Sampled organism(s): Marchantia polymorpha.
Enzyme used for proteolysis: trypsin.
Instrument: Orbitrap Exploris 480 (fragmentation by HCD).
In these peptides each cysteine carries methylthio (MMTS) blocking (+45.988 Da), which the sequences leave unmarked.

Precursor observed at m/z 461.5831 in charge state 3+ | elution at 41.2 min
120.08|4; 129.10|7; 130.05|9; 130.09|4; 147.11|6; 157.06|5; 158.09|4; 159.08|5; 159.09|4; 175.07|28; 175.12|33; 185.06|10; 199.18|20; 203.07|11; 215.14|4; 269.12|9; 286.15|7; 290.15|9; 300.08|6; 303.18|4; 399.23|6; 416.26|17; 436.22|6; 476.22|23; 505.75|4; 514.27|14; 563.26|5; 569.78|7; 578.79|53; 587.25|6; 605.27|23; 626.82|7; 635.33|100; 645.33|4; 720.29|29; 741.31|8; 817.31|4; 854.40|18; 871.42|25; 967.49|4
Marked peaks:
175.12  y1
303.18  y2
416.26  y3
645.33  y5
871.42  y7
436.22  y7 2+
514.27  y8 2+
578.79  y9 2+
635.33  y10 2+
967.49  b8
158.09  y1-NH3
286.15  y2-NH3
399.23  y3-NH3
854.40  y7-NH3
505.75  y8-NH3 2+
569.78  y9-H2O 2+
626.82  y10-NH3 2+
199.18  a2
Top hit: ILERPENDLQR
ID confidence: 0.99
Theoretical neutral mass: 1381.7314 Da
Intensity explained: 60%
Backbone bonds with an ion: 8 of 10
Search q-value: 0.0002
Precursor neutral mass: 1381.727 Da
Order not shown by the fragments: P5-E6, N7-D8